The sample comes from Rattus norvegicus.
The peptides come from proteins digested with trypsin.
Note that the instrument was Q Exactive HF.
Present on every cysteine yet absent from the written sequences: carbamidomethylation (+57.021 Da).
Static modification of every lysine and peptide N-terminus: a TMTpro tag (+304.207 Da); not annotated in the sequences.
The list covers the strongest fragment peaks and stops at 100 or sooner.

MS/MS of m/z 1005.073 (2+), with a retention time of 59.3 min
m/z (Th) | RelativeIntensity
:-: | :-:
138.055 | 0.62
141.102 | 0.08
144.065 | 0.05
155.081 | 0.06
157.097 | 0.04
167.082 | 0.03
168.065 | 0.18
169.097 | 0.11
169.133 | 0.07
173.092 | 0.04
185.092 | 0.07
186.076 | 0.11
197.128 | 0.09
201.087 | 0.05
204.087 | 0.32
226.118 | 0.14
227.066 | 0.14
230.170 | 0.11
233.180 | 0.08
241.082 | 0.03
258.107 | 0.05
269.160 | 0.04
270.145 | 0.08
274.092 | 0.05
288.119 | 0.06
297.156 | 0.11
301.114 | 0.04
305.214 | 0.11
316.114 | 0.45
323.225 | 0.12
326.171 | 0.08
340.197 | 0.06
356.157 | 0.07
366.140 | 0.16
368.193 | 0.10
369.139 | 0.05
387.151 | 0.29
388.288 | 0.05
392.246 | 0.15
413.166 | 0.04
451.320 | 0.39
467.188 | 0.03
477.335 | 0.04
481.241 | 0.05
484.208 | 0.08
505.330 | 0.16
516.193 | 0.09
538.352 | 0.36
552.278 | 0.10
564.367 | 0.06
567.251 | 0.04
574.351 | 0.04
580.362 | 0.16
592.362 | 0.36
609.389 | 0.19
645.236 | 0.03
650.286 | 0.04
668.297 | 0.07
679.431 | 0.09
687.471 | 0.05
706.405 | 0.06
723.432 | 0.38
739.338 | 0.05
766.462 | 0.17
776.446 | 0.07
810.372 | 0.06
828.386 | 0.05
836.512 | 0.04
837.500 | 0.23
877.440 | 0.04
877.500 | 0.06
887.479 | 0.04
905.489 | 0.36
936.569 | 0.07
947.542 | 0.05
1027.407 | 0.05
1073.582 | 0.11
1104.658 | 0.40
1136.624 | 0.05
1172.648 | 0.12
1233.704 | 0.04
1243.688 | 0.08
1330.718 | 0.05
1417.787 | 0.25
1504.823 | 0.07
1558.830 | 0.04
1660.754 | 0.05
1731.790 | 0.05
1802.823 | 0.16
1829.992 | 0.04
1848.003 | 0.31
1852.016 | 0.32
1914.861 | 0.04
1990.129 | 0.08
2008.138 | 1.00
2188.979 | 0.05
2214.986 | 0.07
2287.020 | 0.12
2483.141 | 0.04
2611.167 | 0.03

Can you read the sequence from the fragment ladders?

Neutral mass 2008.131 Da (precursor m/z 1005.073, 2+).

The y ions, taken from the C-terminus, build up from water plus a proton (19.018):
y1 451.320: +432.302 = K(+304.21)
y2 580.362: +129.042 = E
y3 679.431: +99.069 = V
y4 766.462: +87.031 = S
y5 837.500: +71.038 = A
y6 936.569: +99.069 = V
y8 1104.658: +168.089 = a gap that may be A + P (this step gives no order)
y9 1233.704: +129.046 = E
y11 1417.787: +184.083 = a gap that may be P + S (this step gives no order)
y12 1504.823: +87.036 = S
Subtracting the last y ion from MH+: 504.32 = a gap that may be L/I + S, or T + V, after taking off the terminal +304.21 (this step gives no order)

b ladder, starting at 1.007 for a proton, read from the N-terminus:
b1 392.246: +391.239 = S with the terminal +304.21
b2 505.330: +113.084 = L/I
b3 592.362: +87.032 = S
b5 776.446: +184.084 = a gap that may be P + S (this step gives no order)
b6 905.489: +129.043 = E
b8 1073.582: +168.093 = a gap that may be A + P (this step gives no order)
b9 1172.648: +99.066 = V
b10 1243.688: +71.040 = A
b11 1330.718: +87.030 = S
b13 1558.830: +228.112 = a gap that may be D + L/I, or E + V, or M + P (this step gives no order)
From the final b ion to the full peptide (MH+, water subtracted): 432.30 = K(+304.21)

Sequence with mass gaps: SLS[gap 184.084]E[gap 168.093]VASVEK. L stands for leucine or isoleucine, which have the same mass.

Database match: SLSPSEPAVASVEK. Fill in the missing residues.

PS weighs 184.085, for the gap of 184.084.
PA weighs 168.090, for the gap of 168.093.
Whole peptide: calculated 2008.134 Da, measured 2008.131.

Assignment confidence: confident, 99%
Ion assignments: y8 = 1104.658; y1 = 451.320; b6 = 905.489; b3 = 592.362; y11 = 1417.787; y5 = 837.500; y4 = 766.462; y2 = 580.362; b2 = 505.330; b1 = 392.246; b9 = 1172.648; b8 = 1073.582; intact tag = 305.214; y3 = 679.431; b10 = 1243.688; b5 = 776.446; y12 = 1504.823; y6 = 936.569; a6 = 877.500; a3 = 564.367; b11 = 1330.718; b13 = 1558.830; b3-H2O = 574.351; b6-H2O = 887.479; y9 = 1233.704; a2 = 477.335